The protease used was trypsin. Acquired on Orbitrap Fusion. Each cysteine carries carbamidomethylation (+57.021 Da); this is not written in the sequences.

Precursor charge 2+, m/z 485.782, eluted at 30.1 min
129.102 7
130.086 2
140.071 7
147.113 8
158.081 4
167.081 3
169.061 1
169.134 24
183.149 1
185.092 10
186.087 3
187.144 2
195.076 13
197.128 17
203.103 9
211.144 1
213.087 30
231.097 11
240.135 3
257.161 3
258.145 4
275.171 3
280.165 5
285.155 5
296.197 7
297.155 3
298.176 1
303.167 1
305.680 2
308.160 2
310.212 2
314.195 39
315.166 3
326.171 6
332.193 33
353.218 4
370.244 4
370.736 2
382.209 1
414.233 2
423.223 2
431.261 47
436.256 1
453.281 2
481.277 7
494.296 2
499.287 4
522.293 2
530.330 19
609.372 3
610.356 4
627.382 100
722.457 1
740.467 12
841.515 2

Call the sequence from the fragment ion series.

Precursor: m/z 485.782; charge: 2+; neutral mass: 969.549 Da.

y-ion ladder, read starting at the C-terminus, from H2O plus a proton (19.018):
y1 147.113: +128.095 = K
y2 275.171: +128.058 = Q
y3 332.193: +57.022 = G
y4 431.261: +99.068 = V
y5 530.330: +99.069 = V
y6 627.382: +97.052 = P
y7 740.467: +113.085 = L/I
y8 841.515: +101.048 = T
Intact peptide (MH+) less the final y ion: 129.04 = E

Assigned peptide ETLPVVGQK, theoretical mass 969.549 Da. The masses do not tell L from I, so that choice is not read from the ladders.

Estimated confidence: secure, 99%
Fragment ions: 129.102 is y1-H2O | 130.086 is y1-NH3 | 147.113 is y1 | 169.134 is int PV-CO | 183.149 is int LP-CO | 186.087 is int GQ | 197.128 is int PV | 203.103 is a2 | 211.144 is int LP | 213.087 is b2-H2O | 231.097 is b2 | 257.161 is y2-H2O | 258.145 is y2-NH3 | 275.171 is y2 | 285.155 is int VGQ | 296.197 is int PVV | 305.680 is y6-NH3++ | 310.212 is int LPV | 314.195 is y6++ | 315.166 is y3-NH3 | 326.171 is b3-H2O | 332.193 is y3 | 353.218 is int PVVG | 370.736 is y7++ | 414.233 is y4-NH3 | 423.223 is b4-H2O | 431.261 is y4 | 481.277 is int PVVGQ | 522.293 is b5-H2O | 530.330 is y5 | 610.356 is y6-NH3 | 627.382 is y6 | 740.467 is y7 | 841.515 is y8